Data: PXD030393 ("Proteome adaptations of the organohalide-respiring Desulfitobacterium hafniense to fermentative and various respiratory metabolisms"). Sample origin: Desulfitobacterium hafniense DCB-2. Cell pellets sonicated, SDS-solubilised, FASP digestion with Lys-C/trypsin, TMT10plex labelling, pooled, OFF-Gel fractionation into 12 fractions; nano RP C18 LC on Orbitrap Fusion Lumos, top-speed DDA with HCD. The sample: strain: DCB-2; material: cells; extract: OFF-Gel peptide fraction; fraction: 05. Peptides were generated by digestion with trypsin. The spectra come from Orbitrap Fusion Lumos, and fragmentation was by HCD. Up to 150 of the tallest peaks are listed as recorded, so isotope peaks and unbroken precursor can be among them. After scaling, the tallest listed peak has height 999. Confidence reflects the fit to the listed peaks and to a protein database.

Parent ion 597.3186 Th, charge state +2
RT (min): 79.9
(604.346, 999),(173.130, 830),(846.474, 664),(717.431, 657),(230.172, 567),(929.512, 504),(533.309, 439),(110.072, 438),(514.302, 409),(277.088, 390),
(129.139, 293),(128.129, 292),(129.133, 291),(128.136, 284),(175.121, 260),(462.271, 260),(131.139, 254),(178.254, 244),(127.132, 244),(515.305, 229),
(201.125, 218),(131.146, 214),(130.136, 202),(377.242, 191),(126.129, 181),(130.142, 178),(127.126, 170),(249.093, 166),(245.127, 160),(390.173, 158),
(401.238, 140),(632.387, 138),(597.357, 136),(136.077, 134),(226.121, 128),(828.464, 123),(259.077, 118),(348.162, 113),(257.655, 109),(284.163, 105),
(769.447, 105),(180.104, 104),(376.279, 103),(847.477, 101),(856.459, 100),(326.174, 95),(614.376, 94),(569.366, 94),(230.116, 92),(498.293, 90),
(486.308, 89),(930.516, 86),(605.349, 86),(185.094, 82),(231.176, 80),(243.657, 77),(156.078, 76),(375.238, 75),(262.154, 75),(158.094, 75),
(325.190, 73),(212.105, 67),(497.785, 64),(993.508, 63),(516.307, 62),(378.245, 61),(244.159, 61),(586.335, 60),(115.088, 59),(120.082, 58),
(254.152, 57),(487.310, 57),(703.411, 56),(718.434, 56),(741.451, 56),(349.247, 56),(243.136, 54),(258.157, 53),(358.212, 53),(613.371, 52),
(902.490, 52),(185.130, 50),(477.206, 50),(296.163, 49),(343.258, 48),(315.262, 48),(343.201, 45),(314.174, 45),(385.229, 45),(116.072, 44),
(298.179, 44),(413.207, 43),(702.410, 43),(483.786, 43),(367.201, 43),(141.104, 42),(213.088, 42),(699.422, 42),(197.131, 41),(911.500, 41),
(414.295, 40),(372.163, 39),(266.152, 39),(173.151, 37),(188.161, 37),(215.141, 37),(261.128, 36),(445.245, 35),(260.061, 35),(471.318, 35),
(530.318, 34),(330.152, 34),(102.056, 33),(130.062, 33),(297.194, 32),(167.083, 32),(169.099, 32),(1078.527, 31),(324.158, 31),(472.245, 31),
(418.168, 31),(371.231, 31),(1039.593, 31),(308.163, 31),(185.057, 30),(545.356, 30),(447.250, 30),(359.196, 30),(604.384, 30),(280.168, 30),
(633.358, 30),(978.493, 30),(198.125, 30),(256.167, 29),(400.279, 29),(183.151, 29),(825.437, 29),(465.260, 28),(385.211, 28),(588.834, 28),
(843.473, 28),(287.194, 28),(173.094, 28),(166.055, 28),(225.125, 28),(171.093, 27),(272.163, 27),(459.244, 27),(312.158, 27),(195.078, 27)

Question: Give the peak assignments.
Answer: 175.121 [y1] | 262.154 [y2] | 375.238 [y3] | 462.271 [y4] | 533.309 [y5] | 604.346 [y6] | 717.431 [y7] | 846.474 [y8] | 993.508 [y9] | 201.125 [b2] | 348.162 [b3] | 477.206 [b4] | 158.094 [y1-NH3] | 245.127 [y2-NH3] | 358.212 [y3-NH3] | 445.245 [y4-NH3] | 586.335 [y6-H2O] | 699.422 [y7-H2O] | 828.464 [y8-H2O] | 929.512 [y9-CH4SO] | 284.163 [b3-CH4SO] | 330.152 [b3-H2O] | 413.207 [b4-CH4SO] | 173.130 [a2] | 185.130 [int. LA] | 212.105 [int. AAS-H2O] | 215.141 [int. EL-CO] | 225.125 [int. EL-H2O] | 230.116 [int. AAS] | 243.136 [int. EL] | 249.093 [int. M[Oxidation]E-CO] | 254.152 [int. ASI-H2O] | 256.167 [int. LAA] | 259.077 [int. M[Oxidation]E-H2O] | 261.128 [int. LM[Oxidation]] | 272.163 [int. ASI] | 277.088 [int. M[Oxidation]E] | 296.163 [int. ELA-H2O] | 314.174 [int. ELA] | 343.201 [int. LAAS] | 359.196 [int. ASIS] | 372.163 [int. LM[Oxidation]E-H2O] | 385.211 [int. ELAA] | 390.173 [int. LM[Oxidation]E] | 102.056 [immonium E] | 126.129 [tag reporter] | 127.126 [tag reporter] | 127.132 [tag reporter] | 128.129 [tag reporter] | 128.136 [tag reporter] | 129.133 [tag reporter] | 129.139 [tag reporter] | 130.136 [tag reporter] | 130.142 [tag reporter] | 131.139 [tag reporter] | 131.146 [tag reporter] | 605.349 [y6 13C] | 718.434 [y7 13C] | 847.477 [y8 13C] | 930.516 [y9-CH4SO 13C]

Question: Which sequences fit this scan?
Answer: SLM[Oxidation]ELAASISR (prob. 99%)

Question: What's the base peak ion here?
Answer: m/z: 604.346 | Ion: y6 | Description: the last 6 residues (AASISR), charge 1+

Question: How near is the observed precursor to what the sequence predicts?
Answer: Error +8.8 ppm vs. calculated m/z 597.3134.

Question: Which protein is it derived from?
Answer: Threonine--tRNA ligase (thrS, B8FZH0), residues 20 to 30.

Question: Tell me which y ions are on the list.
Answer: y1, y2, y3, y4, y5, y6, y7, y8 and y9.